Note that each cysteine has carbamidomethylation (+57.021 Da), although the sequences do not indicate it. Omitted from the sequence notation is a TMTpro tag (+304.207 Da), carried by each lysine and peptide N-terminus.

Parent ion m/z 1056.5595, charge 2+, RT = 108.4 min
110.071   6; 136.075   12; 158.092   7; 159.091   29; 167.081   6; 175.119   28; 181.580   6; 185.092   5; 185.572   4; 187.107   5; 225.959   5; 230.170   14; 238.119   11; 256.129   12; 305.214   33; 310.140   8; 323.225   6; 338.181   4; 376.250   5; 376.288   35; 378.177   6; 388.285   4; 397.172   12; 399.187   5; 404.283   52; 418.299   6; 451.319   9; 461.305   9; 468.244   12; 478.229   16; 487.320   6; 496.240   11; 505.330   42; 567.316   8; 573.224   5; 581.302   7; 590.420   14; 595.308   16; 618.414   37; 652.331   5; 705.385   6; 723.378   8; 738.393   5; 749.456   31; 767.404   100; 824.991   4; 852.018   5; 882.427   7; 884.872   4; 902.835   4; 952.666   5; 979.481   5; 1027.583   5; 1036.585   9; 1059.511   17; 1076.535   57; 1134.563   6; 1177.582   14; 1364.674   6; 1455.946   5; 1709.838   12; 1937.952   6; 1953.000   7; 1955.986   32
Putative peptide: VTIMWTPPDSVVSGYR (99%)
Modified residues: only the fixed ones
Elemental formula: C90[13C]7H151N21[15N]2O27S
Monoisotopic mass: 2111.1046 Da
Bond coverage: 12 of 15
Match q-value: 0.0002
Protein match: Fibronectin (Fn1, P11276)
Protein positions: 922-937
Measured neutral mass: 2111.104 Da
Order not fixed by the main ion series: S10-V11, V12-G14
Labelled peaks: 136.075 [immonium Y], 158.092 [y1-NH3], 159.091 [immonium W], 175.119 [y1], 187.107 [int. SV], 305.214 [whole tag], 310.140 [int. PPD], 338.181 [y2], 376.288 [a1], 378.177 [y3-NH3], 397.172 [int. PPDS], 399.187 [int. PDSV], 404.283 [b1], 487.320 [b2-H2O], 496.240 [int. PPDSV], 505.330 [b2], 581.302 [y5], 590.420 [a3], 595.308 [int. PPDSVV], 618.414 [b3], 749.456 [b4], 767.404 [y7], 882.427 [y8], 979.481 [y9], 1036.585 [b6], 1059.511 [y10-NH3], 1076.535 [y10], 1177.582 [y11]

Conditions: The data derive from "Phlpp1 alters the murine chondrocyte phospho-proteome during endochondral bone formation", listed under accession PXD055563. The biological source of the sample is Mus musculus. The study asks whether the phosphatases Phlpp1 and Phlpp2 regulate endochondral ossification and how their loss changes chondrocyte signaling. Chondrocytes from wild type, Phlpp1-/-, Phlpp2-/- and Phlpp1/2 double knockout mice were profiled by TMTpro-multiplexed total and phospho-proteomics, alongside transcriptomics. Digestion protease: trypsin. Mass spectrometer used: Orbitrap Fusion Lumos.